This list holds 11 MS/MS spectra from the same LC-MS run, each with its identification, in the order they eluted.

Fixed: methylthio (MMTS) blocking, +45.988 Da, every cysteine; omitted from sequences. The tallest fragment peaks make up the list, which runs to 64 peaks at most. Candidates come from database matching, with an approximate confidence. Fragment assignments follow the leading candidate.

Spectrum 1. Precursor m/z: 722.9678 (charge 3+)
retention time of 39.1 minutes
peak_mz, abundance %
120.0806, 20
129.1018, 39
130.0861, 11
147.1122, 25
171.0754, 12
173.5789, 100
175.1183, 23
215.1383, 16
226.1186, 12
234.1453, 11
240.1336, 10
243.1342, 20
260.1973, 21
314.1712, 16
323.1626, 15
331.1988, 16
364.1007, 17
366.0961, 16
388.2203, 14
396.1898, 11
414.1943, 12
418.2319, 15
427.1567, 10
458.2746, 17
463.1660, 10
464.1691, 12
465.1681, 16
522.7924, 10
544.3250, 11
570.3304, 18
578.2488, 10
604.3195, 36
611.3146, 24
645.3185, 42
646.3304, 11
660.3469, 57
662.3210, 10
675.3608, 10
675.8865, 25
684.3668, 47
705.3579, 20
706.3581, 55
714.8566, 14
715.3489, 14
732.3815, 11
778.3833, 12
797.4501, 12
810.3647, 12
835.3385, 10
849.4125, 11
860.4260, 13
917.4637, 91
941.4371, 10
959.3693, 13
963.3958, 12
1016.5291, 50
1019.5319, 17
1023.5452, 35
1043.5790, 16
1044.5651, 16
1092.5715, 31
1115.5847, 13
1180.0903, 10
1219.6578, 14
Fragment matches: 147.11 y1 +K | 234.15 y2 +S | 331.20 y3 +P | 418.23 y4 +S | 810.36 y8 | 959.37 y9 +C | 243.13 b2 +LE | 314.17 b3 +A | 129.10 y1-H2O | 130.09 y1-NH3 | 215.14 a2
Possible sequences:
1. LEAVSHTSDMHCGYGDSPSK (90%)
Theoretical neutral mass: 2165.8816 Da
Bonds covered: 8 of 19

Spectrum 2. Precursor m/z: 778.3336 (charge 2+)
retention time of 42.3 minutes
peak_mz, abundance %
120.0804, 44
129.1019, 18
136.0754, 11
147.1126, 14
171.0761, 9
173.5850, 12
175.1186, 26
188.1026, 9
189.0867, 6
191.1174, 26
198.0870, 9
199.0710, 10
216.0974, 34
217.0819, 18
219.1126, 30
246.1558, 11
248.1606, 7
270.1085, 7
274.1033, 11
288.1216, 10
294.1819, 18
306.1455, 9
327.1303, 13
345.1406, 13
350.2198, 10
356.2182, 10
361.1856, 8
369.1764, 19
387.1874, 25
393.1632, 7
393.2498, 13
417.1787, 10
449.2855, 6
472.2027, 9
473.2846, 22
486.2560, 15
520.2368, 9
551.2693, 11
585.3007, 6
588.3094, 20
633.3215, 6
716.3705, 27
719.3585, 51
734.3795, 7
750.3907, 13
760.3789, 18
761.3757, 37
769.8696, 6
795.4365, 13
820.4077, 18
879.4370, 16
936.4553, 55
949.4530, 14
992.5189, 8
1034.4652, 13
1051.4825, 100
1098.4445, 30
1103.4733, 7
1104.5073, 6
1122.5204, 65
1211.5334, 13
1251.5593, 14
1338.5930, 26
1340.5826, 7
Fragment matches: 147.11 y1 +K | 248.16 y2 +T | 551.27 y5 +TSD | 719.36 y7 +PA | 820.41 y8 +T | 949.45 y9 +E | 1098.44 y10 +C | 1211.53 y11 +L | 1340.58 y12 +E | 216.10 b2 +NT | 345.14 b3 +E | 129.10 y1-H2O | 198.09 b2-H2O | 199.07 b2-NH3 | 327.13 b3-H2O | 188.10 a2 | 472.20 internal-PATSD
Possible sequences:
1. NTELCETPATSDTK (99%)
Theoretical neutral mass: 1554.6542 Da
Bonds covered: 9 of 13

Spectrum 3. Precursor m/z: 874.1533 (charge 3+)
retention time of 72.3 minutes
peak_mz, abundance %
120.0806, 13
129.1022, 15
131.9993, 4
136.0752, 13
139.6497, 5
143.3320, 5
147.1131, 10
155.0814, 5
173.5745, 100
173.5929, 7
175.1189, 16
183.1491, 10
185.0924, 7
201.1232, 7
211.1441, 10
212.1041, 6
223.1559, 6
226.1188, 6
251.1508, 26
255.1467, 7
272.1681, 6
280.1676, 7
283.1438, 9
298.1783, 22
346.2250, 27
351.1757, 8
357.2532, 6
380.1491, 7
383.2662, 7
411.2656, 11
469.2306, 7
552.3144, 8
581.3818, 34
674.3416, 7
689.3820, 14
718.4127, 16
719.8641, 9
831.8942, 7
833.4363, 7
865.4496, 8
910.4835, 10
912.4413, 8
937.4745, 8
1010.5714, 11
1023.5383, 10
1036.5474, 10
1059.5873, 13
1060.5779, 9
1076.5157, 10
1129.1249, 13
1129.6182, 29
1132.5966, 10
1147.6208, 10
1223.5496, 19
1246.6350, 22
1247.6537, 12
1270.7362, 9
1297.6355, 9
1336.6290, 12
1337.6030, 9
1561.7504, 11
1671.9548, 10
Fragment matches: 175.12 y1 +R | 272.17 y2 +P | 581.38 y5 +PLV | 1010.57 y9 | 1147.62 y10 +H | 910.48 y16++ | 1129.12 y20++ | 251.15 b2 +HL | 255.15 y2-NH3 | 1129.62 y10-H2O | 346.23 b3-H2O | 223.16 a2
Possible sequences:
1. HLLPLVQCPTLIVHGEKDPLVPR (90%)
Theoretical neutral mass: 2619.4393 Da
Bonds covered: 8 of 22

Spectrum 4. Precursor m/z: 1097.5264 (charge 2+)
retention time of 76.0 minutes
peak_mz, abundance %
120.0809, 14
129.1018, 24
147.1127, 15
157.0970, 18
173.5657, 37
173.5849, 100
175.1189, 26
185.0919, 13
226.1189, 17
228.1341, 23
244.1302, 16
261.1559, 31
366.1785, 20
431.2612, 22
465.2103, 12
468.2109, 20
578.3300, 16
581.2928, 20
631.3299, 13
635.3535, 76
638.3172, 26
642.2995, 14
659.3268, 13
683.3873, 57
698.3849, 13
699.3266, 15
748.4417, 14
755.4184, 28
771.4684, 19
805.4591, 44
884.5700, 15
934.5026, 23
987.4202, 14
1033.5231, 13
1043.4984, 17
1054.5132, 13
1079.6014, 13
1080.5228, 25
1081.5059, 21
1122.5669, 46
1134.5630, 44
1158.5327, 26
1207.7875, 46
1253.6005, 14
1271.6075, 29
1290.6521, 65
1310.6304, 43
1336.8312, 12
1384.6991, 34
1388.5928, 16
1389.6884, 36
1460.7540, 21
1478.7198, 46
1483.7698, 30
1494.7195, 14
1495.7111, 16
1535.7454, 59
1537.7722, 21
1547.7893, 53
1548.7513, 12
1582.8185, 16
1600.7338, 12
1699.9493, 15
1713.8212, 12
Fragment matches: 147.11 y1 +K | 261.16 y2 +N | 431.26 y4 +GI | 578.33 y5 +F | 635.35 y6 +G | 748.44 y7 +I | 805.46 y8 +G | 934.50 y9 +E | 1122.57 y11 +GM | 1253.60 y12 +M | 1310.63 y13 +G | 1478.72 y15 +PA | 1535.75 y16 +G | 228.13 b3 +GIG | 659.33 b7 | 129.10 y1-H2O | 244.13 y2-NH3 | 642.30 b7-NH3 | 699.33 b8-NH3 | 1495.71 b17-CH4SO | 631.33 a7 | 226.12 internal-GPA | 120.08 imm F
Possible sequences:
1. GIGM[Oxidation]GNLGPAGMGMEGIGFGINK (99%)
Theoretical neutral mass: 2193.0381 Da
Bonds covered: 14 of 22

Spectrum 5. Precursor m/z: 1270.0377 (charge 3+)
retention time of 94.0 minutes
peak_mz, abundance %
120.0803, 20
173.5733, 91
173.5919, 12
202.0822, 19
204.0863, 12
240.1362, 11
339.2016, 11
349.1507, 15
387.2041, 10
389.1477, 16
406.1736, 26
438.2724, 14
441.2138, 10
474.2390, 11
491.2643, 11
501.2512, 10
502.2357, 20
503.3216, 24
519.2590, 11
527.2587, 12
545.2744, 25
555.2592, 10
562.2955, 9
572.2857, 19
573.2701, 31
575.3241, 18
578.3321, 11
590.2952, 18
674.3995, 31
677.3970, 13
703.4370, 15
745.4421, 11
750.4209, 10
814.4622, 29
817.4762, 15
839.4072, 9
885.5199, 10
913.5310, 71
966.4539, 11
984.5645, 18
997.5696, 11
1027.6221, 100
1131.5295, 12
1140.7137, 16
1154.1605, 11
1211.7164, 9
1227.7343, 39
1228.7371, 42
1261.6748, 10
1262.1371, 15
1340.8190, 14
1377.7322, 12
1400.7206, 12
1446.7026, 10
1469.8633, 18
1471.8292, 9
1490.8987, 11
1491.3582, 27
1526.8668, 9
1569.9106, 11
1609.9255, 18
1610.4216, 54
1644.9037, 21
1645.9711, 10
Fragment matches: 503.32 y5 | 703.44 y7 +TV | 817.48 y8 +N | 1027.62 y10 +PL | 1140.71 y11 +L | 1227.73 y12 +S | 1340.82 y13 +I | 1469.86 y14 +E | 1609.93 y31++ | 202.08 b2 +NS | 349.15 b3 +F | 406.17 b4 +G | 519.26 b5 +L | 590.30 b6 +A | 913.53 y9-NH3 | 389.15 b4-NH3 | 501.25 b5-H2O | 502.24 b5-NH3 | 572.29 b6-H2O | 573.27 b6-NH3 | 1644.90 b32-NH3++ | 491.26 a5 | 240.14 internal-APA | 339.20 internal-PLQ | 438.27 internal-PLQV | 441.21 internal-PNQT | 578.33 internal-PAAPLQ | 674.40 internal-PLQVHV | 120.08 imm F | 1228.74 y12 M+1 | 1610.42 y31++ M+1
Possible sequences:
1. NSFGLAPAAPLQVHVPLSPNQTVEISLPLNTVGSVLK (90%)
Theoretical neutral mass: 3807.0935 Da
Bonds covered: 13 of 36

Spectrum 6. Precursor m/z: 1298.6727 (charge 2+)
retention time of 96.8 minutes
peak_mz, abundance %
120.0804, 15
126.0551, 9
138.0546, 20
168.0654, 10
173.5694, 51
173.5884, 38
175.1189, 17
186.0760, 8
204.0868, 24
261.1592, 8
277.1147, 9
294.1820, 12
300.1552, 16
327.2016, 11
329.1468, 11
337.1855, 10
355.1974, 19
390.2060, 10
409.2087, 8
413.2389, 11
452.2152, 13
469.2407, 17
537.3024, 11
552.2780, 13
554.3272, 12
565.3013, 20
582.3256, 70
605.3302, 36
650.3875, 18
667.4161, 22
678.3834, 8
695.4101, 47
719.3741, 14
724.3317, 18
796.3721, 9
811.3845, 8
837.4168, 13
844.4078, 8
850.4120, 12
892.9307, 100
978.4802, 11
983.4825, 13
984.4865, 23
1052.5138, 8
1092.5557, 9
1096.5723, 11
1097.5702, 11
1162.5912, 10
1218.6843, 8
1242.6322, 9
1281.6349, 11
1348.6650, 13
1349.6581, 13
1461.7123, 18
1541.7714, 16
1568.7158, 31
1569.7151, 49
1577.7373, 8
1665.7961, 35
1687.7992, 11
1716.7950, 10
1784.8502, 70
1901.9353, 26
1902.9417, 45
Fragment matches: 294.18 y2 +FK | 409.21 y3 +D | 605.33 y5 +PV | 719.37 y6 +N | 850.41 y7 +M | 978.48 y8 +Q | 1162.59 y10 +AL | 1348.67 y12 +GE | 1901.94 y17 | 355.20 b4 | 582.33 b6 +IN | 695.41 b7 +I | 337.19 b4-H2O | 565.30 b6-NH3 | 678.38 b7-NH3 | 327.20 a4 | 554.33 a6 | 667.42 a7 | 469.24 internal-PGSIN | 120.08 imm F | 1349.66 y12 M+1 | 1902.94 y17 M+1
Possible sequences:
1. IPGSINIPLDEVGEALQMNPVDFK (90%)
Theoretical neutral mass: 2595.3254 Da
Bonds covered: 11 of 23
Looks chimeric with: LFEYGGFPPESNYLFLGDYVDR/2 at m/z 1299.61, with 175.12 y1 | 261.16 b2 | 390.21 b3 | 552.28 y4 | 724.33 y6 | 837.42 y7 | 984.49 y8 | 1097.57 y9 | 1461.71 y12 | 1687.80 y14 | 1784.85 y15

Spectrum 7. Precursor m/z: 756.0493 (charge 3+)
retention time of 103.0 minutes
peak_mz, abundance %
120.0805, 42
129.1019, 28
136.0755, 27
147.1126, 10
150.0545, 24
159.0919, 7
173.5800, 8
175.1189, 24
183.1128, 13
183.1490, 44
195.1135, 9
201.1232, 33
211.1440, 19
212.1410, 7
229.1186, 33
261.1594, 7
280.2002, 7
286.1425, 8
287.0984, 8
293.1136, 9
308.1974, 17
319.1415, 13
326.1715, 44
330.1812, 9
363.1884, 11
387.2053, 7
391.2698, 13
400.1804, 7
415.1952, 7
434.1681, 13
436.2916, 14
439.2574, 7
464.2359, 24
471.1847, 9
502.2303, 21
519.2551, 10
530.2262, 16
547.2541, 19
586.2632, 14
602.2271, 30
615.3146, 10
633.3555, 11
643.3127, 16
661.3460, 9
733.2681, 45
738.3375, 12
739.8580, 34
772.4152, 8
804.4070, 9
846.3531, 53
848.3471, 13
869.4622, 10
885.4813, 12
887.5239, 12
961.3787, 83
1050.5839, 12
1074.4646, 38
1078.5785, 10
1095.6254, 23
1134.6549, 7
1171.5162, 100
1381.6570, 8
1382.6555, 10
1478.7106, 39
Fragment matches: 175.12 y1 +R | 471.18 y3 +CF | 602.23 y4 +M | 733.27 y5 +M | 846.35 y6 +L | 961.38 y7 +D | 1074.46 y8 +L | 1171.52 y9 +P | 586.26 y9++ | 1381.66 y11 +PI | 1478.71 y12 +P | 739.86 y12++ | 229.12 b2 +LD | 286.14 b3 +G | 400.18 b4 +N | 547.25 b5 +F | 885.48 b8 +LKP | 1095.63 b10 +PI | 530.23 b5-NH3 | 643.31 b6-NH3 | 201.12 a2 | 519.26 a5 | 183.15 internal-PI-CO | 195.11 internal-PP | 211.14 internal-PI | 261.16 internal-FL | 287.10 internal-DGN | 308.20 internal-PPI | 319.14 internal-GNF | 326.17 internal-PLD | 434.17 internal-DGNF | 436.29 internal-LKPP | 439.26 internal-IPLD | 120.08 imm F | 1382.66 y11 M+1
Possible sequences:
1. LDGNFLKPPIPLDLMMCFR (99%)
Theoretical neutral mass: 2265.1182 Da
Bonds covered: 14 of 18

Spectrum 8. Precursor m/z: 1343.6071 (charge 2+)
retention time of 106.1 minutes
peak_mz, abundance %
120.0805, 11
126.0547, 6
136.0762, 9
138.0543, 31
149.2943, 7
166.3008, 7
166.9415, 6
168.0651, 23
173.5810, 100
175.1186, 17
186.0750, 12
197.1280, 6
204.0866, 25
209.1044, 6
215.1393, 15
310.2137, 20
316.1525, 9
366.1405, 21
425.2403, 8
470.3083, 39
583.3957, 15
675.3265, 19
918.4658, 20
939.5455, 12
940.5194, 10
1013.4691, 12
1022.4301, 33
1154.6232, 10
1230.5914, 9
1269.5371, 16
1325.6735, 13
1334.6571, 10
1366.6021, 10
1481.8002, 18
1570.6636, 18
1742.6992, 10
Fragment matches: 175.12 y1 +R | 470.31 y4 +PVV | 583.40 y5 +L | 918.47 y7 +CW | 1269.54 y10 +CSD | 1570.66 y13 +SVD | 1742.70 y15 +GD | 1022.43 y18++ +PGF | 215.14 b2 +LT | 197.13 b2-H2O | 310.21 b3-H2O | 316.15 internal-VDT | 120.08 imm F
Possible sequences:
1. LTLVDTPGFGDSVDCSDCWLPVVR (90%)
Theoretical neutral mass: 2685.1947 Da
Bonds covered: 9 of 23

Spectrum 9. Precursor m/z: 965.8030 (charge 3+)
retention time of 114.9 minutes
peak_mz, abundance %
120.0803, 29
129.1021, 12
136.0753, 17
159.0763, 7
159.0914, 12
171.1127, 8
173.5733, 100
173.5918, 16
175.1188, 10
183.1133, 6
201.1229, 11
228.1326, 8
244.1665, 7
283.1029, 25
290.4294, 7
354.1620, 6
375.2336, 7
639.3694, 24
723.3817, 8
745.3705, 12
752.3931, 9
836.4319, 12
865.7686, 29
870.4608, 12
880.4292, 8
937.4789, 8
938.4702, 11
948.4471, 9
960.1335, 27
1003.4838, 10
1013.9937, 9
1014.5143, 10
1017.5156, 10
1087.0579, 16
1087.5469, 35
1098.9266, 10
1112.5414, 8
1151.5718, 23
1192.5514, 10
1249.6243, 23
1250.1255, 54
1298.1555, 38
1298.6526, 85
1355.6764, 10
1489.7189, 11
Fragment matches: 175.12 y1 +R | 375.23 y3 +SI | 836.43 y6 +WFQ | 1112.54 y8 +FE | 1087.06 y17++ | 1151.57 y18++ +E | 1249.62 y20++ +PV | 1298.16 y21++ +P | 865.77 y21+++ | 1355.68 y22++ +D | 948.45 y7-NH3 | 283.10 b3-H2O | 960.13 prec-NH3+++ | 120.08 imm F | 159.09 imm W | 1250.13 y20++ M+1 | 1298.65 y21++ M+1
Possible sequences:
1. QGDPPVEFATDRVEELFEWFQSIR (90%)
Theoretical neutral mass: 2894.3875 Da
Bonds covered: 9 of 23

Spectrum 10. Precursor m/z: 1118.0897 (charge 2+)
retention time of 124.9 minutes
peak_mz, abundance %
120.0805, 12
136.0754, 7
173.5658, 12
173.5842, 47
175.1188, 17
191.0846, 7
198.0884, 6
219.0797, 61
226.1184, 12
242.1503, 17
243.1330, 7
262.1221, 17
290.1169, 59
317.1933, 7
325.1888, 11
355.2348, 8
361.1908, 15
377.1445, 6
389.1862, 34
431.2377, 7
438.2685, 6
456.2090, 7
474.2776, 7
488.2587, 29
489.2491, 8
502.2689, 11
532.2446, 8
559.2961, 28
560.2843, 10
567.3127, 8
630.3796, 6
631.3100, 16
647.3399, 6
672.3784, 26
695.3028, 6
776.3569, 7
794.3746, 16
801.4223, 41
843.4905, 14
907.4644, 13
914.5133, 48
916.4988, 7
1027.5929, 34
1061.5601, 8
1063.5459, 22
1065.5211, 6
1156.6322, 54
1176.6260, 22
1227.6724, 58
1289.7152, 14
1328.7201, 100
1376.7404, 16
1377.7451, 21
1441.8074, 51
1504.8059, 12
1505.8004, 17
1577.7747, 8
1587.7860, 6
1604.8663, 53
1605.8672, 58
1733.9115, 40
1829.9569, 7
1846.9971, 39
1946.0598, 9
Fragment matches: 175.12 y1 +R | 843.49 y7 | 1063.55 y9 +CA | 1176.63 y10 +L | 1289.72 y11 +L | 1376.74 y12 +S | 1504.81 y13 +Q | 1061.56 y18++ | 242.15 b2 +IQ | 1829.96 y16-NH3 | 120.08 imm F | 1377.75 y12 M+1 | 1505.80 y13 M+1
Possible sequences:
1. IQFNDLQSLLCATLQNVLR (90%)
Theoretical neutral mass: 2234.1551 Da
Bonds covered: 9 of 18

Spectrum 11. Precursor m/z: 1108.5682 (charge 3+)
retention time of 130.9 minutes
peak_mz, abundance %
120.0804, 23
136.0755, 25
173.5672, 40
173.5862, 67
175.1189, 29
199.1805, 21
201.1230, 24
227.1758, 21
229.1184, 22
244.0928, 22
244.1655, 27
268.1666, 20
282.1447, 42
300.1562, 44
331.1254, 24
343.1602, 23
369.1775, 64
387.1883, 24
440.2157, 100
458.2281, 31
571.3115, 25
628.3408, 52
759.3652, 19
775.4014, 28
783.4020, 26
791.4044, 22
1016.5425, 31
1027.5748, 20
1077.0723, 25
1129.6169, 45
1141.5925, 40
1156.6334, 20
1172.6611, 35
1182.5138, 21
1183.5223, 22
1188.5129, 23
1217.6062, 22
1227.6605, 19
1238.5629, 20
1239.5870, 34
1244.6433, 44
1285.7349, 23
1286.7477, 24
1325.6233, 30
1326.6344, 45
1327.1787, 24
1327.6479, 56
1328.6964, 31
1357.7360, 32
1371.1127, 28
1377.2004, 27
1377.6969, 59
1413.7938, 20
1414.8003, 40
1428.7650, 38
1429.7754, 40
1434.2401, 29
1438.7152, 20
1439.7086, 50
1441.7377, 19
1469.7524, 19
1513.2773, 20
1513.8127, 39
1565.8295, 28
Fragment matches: 175.12 y1 +R | 775.40 y6 | 1016.54 y8 +QI | 1129.62 y9 +I | 1244.64 y10 +D | 1357.74 y11 +I | 1428.77 y12 +A | 1565.83 y13 +H | 1377.20 y24++ | 300.16 b3 +[Acetyl]-ASV | 387.19 b4 +S | 458.23 b5 +A | 571.31 b6 +L | 282.14 b3-H2O | 369.18 b4-H2O | 440.22 b5-H2O | 783.40 b8-H2O | 1377.70 y24++ M+1 | 1429.78 y12 M+1
Possible sequences:
1. [Acetyl]-ASVSALTEELESVASELHAIDIQIQELTER (90%)
Theoretical neutral mass: 3322.6780 Da
Bonds covered: 12 of 29

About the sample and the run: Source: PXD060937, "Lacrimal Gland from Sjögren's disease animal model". Sample species: Mus musculus. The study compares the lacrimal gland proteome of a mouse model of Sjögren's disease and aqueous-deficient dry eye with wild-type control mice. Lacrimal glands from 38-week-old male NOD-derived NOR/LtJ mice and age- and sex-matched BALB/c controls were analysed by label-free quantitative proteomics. Lacrimal glands lysed in 8 M urea buffer, sonicated; 200 µg protein digested with trypsin/Lys-C on S-Trap; nanoLC (C18, 120 min gradient) on Orbitrap Fusion, DDA top-20 HCD, label-free quantitation. The sample: material: lacrimal gland; strain: NOR/LtJ (NOD-derived); health: Sjögren's disease model (dry eye); time: 38 weeks of age; extract: urea lysate, S-Trap tryptic digest. Proteins were digested with trypsin. Measured on Orbitrap Fusion ETD (HCD).